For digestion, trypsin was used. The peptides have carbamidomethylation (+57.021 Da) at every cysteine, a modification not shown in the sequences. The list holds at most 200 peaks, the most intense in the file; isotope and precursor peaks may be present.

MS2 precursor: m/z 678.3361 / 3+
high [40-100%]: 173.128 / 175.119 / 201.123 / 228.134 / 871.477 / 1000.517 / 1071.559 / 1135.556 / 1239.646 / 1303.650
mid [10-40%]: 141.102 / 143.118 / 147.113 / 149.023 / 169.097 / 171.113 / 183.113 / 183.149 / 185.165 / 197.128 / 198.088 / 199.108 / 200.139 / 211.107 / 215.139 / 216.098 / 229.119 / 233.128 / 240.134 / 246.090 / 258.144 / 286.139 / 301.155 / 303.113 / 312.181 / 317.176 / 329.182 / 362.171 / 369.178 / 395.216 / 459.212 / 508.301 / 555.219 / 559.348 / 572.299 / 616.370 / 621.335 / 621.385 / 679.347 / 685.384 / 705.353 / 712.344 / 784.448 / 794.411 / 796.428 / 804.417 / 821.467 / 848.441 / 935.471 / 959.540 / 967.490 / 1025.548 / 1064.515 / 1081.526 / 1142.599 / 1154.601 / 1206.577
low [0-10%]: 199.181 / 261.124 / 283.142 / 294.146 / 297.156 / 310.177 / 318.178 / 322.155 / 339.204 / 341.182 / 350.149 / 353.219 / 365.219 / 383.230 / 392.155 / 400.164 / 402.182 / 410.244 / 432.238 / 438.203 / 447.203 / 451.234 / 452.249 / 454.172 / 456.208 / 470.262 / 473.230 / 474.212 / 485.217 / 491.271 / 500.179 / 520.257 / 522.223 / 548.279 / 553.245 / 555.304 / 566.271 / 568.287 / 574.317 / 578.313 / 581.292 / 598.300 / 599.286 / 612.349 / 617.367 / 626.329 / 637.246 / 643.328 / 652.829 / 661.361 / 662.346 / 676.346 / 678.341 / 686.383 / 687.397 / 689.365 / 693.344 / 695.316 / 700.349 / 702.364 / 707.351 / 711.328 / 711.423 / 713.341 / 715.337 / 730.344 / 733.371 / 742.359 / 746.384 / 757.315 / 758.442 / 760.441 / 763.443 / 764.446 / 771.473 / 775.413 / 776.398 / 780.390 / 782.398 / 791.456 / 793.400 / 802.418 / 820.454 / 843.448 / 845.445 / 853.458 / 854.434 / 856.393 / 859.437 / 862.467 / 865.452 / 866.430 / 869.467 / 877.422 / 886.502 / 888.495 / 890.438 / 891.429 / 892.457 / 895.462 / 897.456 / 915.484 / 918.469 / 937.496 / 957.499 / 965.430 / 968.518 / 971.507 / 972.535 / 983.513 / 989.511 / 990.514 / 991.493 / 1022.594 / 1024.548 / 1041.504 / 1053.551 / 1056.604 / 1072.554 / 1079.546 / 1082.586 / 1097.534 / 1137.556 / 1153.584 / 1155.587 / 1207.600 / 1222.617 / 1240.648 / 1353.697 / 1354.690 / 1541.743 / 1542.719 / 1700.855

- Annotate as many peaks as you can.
  y11-CH4SO	1239.65
y11	1303.65
y9-CH4SO	1071.56
y7-CH4SO	871.48
y1	175.12
y8-CH4SO	1000.52
y9	1135.56
b2	228.13
y7	935.47
y8	1064.52
internal TVG	258.14
internal PAA	240.13
b2-NH3	211.11
y10-CH4SO	1142.60
y4	572.30
y4-CH4SO	508.30
y5	685.38
y2	312.18
y5-CH4SO	621.39
y6	848.44
b7-H2O	712.34
b3	329.18
y3	459.21
y3-CH4SO	395.22
y6-CH4SO	784.45
internal PAAE	369.18
y10	1206.58
a2	200.14
internal GMN	303.11
internal NPA	283.14
a7	702.36
y12-CH4SO	1353.70
b6-H2O	598.30
internal GMNP	400.16
y9-CH4SO 13C	1072.55
y11-CH4SO 13C	1240.65
internal VGMN	402.18
b6-NH3	599.29
y14-CH4SO	1541.74
y12-CH4SO 13C	1354.69
b7-H2O 13C	713.34
y5 13C	686.38
b7	730.34
b4-H2O	410.24
y12-H2O^2+	700.35
internal PAAES	456.21
y9^2+	568.29
y11-H2O^2+	643.33

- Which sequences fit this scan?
  LNTVGMNPAAESYLLM[Oxidation]HR (99%)
Likely also present: TVEGFGFGPTLTK (2+, m/z 677.35): y1 147.11, b2 201.12, y5 559.35, y6 616.37, y8 820.45, y10 1024.55, y11 1153.58, b12 1207.60